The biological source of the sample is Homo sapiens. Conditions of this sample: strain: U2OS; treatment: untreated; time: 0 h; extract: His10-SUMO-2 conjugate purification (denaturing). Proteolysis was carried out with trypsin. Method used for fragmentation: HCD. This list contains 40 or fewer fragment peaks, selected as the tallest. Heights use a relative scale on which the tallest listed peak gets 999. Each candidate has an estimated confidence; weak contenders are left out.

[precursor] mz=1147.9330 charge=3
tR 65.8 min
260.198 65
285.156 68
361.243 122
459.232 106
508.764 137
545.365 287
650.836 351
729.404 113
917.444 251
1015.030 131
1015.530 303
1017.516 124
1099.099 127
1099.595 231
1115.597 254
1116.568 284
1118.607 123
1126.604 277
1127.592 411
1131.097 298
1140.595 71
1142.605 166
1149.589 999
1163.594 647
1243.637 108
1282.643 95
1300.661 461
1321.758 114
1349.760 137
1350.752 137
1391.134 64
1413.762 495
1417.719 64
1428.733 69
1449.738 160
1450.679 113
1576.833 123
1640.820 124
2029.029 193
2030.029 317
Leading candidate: M[Oxidation]LRDQSAVVVQGLPEGVAFKHPENYDLATLK
How sure: probable
Calculated monoisotopic mass: 3440.7762 Da; Precursor error: +0.3 ppm; Explained intensity: 61%; Bond coverage: 11 of 30; Protein's organism: Homo sapiens; Precursor neutral mass: 3440.777 Da; Order not shown by the fragments: M1-V8, P14-F19, K20-H21, P22-D26, L27-A28, L30-K31
Matched peaks: y10 = 1163.594, b13 = 1413.762, b12 = 1300.661, b12(2+) = 650.836, y18 iso1 = 2030.029, y18(2+) iso1 = 1015.530, b21-H2O(2+) = 1131.097, y5 = 545.365, p-CH4SO(3+) = 1126.604, b10 = 1115.597, b8 = 917.444, y18 = 2029.029, b13-CH4SO = 1349.760, b13-CH4SO iso1 = 1350.752, b9(2+) = 508.764, y18(2+) = 1015.030, y3 = 361.243, b11 = 1243.637, b8(2+) = 459.232, b12-H2O = 1282.643, y12 = 1428.733, internal VQG = 285.156, y2 = 260.198